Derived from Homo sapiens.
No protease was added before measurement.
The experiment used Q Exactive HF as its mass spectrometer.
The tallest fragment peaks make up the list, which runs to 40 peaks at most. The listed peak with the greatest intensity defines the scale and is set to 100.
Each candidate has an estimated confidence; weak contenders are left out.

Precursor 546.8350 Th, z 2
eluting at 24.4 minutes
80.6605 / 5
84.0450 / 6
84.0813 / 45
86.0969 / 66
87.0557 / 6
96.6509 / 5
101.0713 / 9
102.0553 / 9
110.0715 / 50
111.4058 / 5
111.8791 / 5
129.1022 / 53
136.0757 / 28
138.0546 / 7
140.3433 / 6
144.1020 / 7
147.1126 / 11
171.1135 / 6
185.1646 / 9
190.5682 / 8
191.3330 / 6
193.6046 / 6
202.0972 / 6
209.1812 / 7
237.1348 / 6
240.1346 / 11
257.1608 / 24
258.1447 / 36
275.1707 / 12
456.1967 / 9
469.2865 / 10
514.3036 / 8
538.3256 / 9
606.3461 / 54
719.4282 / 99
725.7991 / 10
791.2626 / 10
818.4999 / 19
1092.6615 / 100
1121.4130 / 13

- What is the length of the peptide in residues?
  The peptide has 9 residues.

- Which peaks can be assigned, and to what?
  147.1126 = y1 | 275.1707 = y2 | 469.2865 = b4 | 606.3461 = b5 | 719.4282 = b6 | 818.4999 = b7 | 129.1022 = y1-H2O | 257.1608 = y2-H2O | 258.1447 = y2-NH3 | 538.3256 = precursor-NH3^2+ | 1092.6615 = precursor | 84.0450 = imm(Q-NH3) | 84.0813 = imm(K-NH3) | 86.0969 = imm(L/I) | 101.0713 = imm(Q) | 110.0715 = imm(H)

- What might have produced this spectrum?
  RLAQHLVQK
Reliability: 99%

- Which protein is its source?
  NBPF family member NBPF1 (NBPF1, Q3BBV0), residues 695 to 703 (shared; other genes: 9).

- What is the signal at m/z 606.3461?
  The signal at m/z 606.3461 is annotated b5: the first 5 residues (RLAQH), charge 1+.

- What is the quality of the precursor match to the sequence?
  -0.8 ppm, based on a calculated m/z of 546.8355.